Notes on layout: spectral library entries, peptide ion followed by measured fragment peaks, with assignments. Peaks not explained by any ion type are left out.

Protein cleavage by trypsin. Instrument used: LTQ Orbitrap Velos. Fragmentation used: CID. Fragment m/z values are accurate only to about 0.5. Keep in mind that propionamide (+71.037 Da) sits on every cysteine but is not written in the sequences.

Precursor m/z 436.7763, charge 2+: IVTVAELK
185.10 15 a2
213.12 18 b2
314.24 2 b3
395.28 5 b4-H2O
413.43 2 b4
427.77 77 parent-H2O++
460.33 4 y4
559.40 4 y5
660.44 100 y6
661.41 4 y6 isotope
759.48 3 y7
Estimated confidence: 0.99

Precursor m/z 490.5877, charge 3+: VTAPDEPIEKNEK
173.16 3 a2
183.07 3 b2-H2O
201.09 4 b2
424.01 9 y11+++
429.34 3 y7++
599.97 52 y10++
635.52 100 y11++
686.03 26 y12++
Estimated confidence: 0.99

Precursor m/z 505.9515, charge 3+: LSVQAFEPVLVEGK
315.14 3 y3-H2O
333.15 7 y3
371.26 100 y7++
388.26 15 b7++
428.21 11 b4
432.21 17 y4
433.30 2 y4 isotope
435.80 12 y8++
436.84 12 b8++
481.26 6 b5-H2O
482.42 2 b5-H2O isotope
486.34 19 b9++
542.91 9 b10++
545.27 38 y5
546.26 2 y5 isotope
646.38 19 b6
647.42 5 b6 isotope
741.46 47 y7
742.46 8 y7 isotope
757.29 9 b7-H2O
775.38 26 b7
776.48 5 b7 isotope
971.47 7 b9
972.60 2 b9 isotope
Estimated confidence: 0.99

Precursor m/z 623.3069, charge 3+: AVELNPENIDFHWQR
300.13 5 b3
413.27 5 b4
414.25 1 b4 isotope
448.07 2 y10+++
510.35 3 b5-NH3
527.28 10 b5
528.39 2 b5 isotope
558.50 2 y8++
566.84 10 y13+++
671.61 81 y10++
728.62 51 y11++
785.18 42 y12++
840.75 8 y13-H2O++ or y13-NH3++
849.73 100 y13++
Estimated confidence: 0.99